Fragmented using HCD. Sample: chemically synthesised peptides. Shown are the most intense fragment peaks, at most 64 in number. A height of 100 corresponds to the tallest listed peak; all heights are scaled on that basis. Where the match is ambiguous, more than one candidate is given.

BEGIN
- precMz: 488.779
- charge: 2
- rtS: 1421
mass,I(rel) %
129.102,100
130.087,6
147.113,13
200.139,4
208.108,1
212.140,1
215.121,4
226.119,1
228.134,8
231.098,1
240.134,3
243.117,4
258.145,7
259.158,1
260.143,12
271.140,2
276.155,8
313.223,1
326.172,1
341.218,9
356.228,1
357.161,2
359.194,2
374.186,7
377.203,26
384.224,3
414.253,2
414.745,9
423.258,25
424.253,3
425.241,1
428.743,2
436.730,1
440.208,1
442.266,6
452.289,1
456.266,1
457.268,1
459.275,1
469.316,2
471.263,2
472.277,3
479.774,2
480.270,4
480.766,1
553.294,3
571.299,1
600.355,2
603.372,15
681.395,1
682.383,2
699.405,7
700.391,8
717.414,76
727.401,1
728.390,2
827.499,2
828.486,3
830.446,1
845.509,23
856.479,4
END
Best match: MKNLLTEK (confidence 0.99)
Modifications: none | Theoretical neutral mass: 975.5423 Da
Ions assigned: 129.10 y1-H2O, 717.41 y6, 377.20 y3, 423.26 y7²⁺, 845.51 y7, 603.37 y5, 147.11 y1, 260.14 b2, 414.75 y7-NH3²⁺, 341.22 int NLL, 228.13 int NL, 700.39 y6-NH3, 276.16 y2, 374.19 b3, 258.15 y2-H2O, 699.41 y6-H2O, 130.09 y1-NH3, 442.27 int NLLT, 243.12 b2-NH3, 480.27 prec-NH3²⁺, 200.14 int NL-CO, 472.28 y4-H2O, 828.49 y7-NH3, 600.36 b5, 479.77 prec-H2O²⁺, 359.19 y3-H2O, 469.32 int KNLL, 827.50 y7-H2O, 357.16 b3-NH3, 414.25 y7-H2O²⁺, 231.10 int TE, 457.27 int LLTE, 356.23 int KNL, 830.45 b7